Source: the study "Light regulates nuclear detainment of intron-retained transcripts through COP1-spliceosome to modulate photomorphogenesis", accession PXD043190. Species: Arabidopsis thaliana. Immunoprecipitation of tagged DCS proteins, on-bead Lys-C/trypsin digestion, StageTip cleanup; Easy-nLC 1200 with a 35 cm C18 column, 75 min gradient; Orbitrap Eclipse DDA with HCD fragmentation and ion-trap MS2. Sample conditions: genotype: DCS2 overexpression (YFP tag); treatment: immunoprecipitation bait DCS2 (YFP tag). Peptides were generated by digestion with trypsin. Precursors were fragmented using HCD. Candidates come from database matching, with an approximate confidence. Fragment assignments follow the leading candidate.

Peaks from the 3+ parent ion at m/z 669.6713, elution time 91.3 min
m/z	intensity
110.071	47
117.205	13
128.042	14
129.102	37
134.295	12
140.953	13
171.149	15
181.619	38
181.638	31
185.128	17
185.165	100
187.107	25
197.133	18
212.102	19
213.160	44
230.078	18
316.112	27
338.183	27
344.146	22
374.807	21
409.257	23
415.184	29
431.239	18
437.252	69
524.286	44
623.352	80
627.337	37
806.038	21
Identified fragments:
187.107 → y2
437.252 → y4
524.286 → y5
623.352 → y6
213.160 → b2
627.337 → b6
185.165 → a2
185.128 → AI internal
230.078 → ND internal
316.112 → DEA internal
338.183 → SLH internal
344.146 → VDE internal
415.184 → VDEA internal
110.071 → imm(H)
Assignment: LVVDEAINDDNSVVSLHPA
Confidence: very likely
Runners-up: -
Elemental formula: C86H139N23O32
Calculated mass: 2005.9956 Da
Cleavages seen: 6 of 18
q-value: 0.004
Termini: one end was not made by the enzyme
Order not fixed by the main ion series: L1-V2, V3-A6, I7-V13, L16-H17, P18-A19